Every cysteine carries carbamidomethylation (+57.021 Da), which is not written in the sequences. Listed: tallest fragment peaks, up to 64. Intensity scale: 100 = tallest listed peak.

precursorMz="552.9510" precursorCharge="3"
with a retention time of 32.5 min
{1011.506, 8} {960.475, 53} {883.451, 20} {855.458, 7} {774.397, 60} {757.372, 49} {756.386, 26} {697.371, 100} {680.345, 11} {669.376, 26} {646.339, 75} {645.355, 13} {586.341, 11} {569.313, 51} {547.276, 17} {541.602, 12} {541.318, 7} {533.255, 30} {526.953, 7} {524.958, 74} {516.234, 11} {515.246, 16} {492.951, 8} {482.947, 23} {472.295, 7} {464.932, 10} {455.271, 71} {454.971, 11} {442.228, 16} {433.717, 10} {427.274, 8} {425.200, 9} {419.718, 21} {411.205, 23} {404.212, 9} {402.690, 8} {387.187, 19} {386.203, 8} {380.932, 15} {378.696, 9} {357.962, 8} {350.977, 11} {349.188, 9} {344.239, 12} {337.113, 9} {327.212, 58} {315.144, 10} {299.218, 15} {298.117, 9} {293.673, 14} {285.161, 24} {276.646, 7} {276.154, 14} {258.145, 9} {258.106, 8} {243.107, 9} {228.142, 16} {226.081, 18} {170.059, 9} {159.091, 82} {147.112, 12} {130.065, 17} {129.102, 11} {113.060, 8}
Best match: RAVQNQWQLQ(+0.98)QEK
How sure: high, 98%
Modified residues: deamidation on Q10
Calculated monoisotopic mass: 1655.8380 Da
Share of listed intensity explained: 72%
Protein match: Outer kinetochore KNL1 complex subunit ZWINT (ZWINT, O95229)
Protein's organism: Homo sapiens
Precursor neutral mass: 1655.831 Da
Order not shown by the fragments: R1-A2
Matched peaks: {"y1-H2O": 129.10, "y1": 147.11, "imm. W": 159.09, "b2": 228.14, "internal-QN": 243.11, "internal-Q(+0.98)Q": 258.11, "y2-H2O": 258.15, "y2": 276.15, "b5-NH3++": 276.65, "b5++": 285.16, "a3": 299.22, "internal-QW": 315.14, "b3": 327.21, "b6++": 349.19, "y6-H2O++": 378.70, "y3-H2O": 386.20, "y3-NH3": 387.19, "y3": 404.21, "a4": 427.27, "b7-NH3++": 433.72, "b7++": 442.23, "b4": 455.27, "y4-H2O": 515.25, "y4": 533.26, "a5": 541.32, "p-NH3+++": 547.28, "b5": 569.31, "y5": 646.34, "a6": 669.38, "b6-NH3": 680.35, "b6": 697.37, "y6-H2O": 756.39, "y6-NH3": 757.37, "y6": 774.40, "a7": 855.46, "b7": 883.45, "y7": 960.48, "b8": 1011.51}

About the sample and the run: The sample was sourced from Homo sapiens. Enzymatic digestion was performed using trypsin. Precursor fragmentation: HCD.